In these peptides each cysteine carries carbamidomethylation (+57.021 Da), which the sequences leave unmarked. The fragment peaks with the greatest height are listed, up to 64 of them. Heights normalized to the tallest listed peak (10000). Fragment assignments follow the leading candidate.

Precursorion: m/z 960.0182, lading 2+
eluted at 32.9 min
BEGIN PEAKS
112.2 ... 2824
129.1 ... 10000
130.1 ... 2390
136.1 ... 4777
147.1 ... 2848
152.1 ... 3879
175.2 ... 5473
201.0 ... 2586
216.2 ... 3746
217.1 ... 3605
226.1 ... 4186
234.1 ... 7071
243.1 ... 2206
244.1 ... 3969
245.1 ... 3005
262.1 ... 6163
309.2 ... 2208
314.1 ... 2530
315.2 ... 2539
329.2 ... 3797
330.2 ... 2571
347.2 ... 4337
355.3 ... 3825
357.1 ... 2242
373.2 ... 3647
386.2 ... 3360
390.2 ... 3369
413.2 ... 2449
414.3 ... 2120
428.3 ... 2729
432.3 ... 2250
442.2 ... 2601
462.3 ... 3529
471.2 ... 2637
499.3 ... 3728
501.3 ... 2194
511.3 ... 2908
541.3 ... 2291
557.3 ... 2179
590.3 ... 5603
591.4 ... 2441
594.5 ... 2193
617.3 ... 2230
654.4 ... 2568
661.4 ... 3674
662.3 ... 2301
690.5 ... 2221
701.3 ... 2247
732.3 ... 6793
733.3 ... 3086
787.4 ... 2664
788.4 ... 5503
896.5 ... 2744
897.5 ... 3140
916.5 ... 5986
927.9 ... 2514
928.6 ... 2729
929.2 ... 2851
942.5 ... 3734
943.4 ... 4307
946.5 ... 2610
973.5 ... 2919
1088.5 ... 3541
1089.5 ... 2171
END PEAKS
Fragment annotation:
129.1: y_1-H2O
147.1: y_1
234.1: y_2
244.1: b_2-H2O
262.1: b_2
347.2: y_3
373.2: b_3-NH3
390.2: b_3
462.3: y_4
590.3: y_6
591.4: y_6 13C
594.5: b_10^2+
661.4: y_7
701.3: b_6-NH3
732.3: y_8
733.3: y_8 13C
928.6: b_8-H2O
946.5: b_8
973.5: y_10
1088.5: y_11
1089.5: y_11 13C
What it could be:
1. M[Oxidation]NKSQLIDKIAAGADISK (confidence 99%)
Modified residues: oxidation on M1 | Elemental formula: C81H143N23O28S | Monoisotopic mass: 1918.0194 Da | Mass error: +1.3 ppm | Share of listed intensity explained: 39% | Order not fixed by the main ion series: M1-N2, S4-I7, K9-I10, G13-A14

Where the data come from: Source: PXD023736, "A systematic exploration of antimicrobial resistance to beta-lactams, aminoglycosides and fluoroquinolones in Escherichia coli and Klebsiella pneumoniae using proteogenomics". The analysed material came from Escherichia coli. Recorded for this sample: material: cell pellet; medium: Mueller-Hinton II broth; time: overnight culture. Enzymatic digestion was performed using trypsin. MS/MS on Orbitrap Fusion Lumos, fragmentation by HCD. Low-resolution MS/MS; allow 0.5 m/z on fragment masses.